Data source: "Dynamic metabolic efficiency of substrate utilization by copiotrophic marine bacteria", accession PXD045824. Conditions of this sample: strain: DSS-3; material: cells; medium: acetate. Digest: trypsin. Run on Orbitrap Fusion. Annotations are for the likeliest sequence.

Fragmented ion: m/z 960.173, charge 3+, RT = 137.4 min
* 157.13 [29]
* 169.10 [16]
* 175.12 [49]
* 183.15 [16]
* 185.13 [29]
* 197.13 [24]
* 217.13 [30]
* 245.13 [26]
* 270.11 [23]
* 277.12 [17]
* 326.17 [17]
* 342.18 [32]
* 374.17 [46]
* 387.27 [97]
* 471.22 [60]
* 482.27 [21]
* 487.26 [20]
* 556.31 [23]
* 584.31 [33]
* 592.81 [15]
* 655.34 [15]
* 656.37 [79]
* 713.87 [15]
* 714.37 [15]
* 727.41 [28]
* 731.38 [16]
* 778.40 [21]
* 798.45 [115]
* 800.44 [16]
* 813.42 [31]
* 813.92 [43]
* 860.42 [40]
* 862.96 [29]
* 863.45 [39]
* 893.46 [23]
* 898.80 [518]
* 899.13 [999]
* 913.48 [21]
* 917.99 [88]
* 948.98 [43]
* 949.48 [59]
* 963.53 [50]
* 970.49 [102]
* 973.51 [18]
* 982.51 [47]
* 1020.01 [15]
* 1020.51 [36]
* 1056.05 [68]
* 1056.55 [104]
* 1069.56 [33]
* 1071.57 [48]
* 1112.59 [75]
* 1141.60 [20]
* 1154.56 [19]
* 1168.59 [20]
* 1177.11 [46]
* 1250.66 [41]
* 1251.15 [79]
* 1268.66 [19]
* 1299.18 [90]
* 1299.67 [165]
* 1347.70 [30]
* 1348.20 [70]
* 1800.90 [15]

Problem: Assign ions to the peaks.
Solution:
175.12: y1
387.27: y3
656.37: y6
727.41: y7
798.45: y8
913.48: y9
970.49: y10
1069.56: y11
1268.66: y13
917.99: y18^2
982.51: y19^2
1056.05: y20^2
1112.59: y21^2
1177.11: y22^2
1250.66: y23^2
1299.18: y24^2
1347.70: y25^2
898.80: y25^3
185.13: b2
655.34: b6
1141.60: b10
973.51: y19-H2O^2
1168.59: y22-NH3^2
157.13: a2
270.11: internal PGD
342.18: internal PPF
374.17: internal PFE
471.22: internal PPFE
487.26: internal PFEL
584.31: internal PPFEL
899.13: y25^3 13C
1056.55: y20^2 13C
1299.67: y24^2 13C
1348.20: y25^2 13C

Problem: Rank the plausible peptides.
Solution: {"IAPPFELFEPARLEQAVGDAAPGDVLR": "near certain"}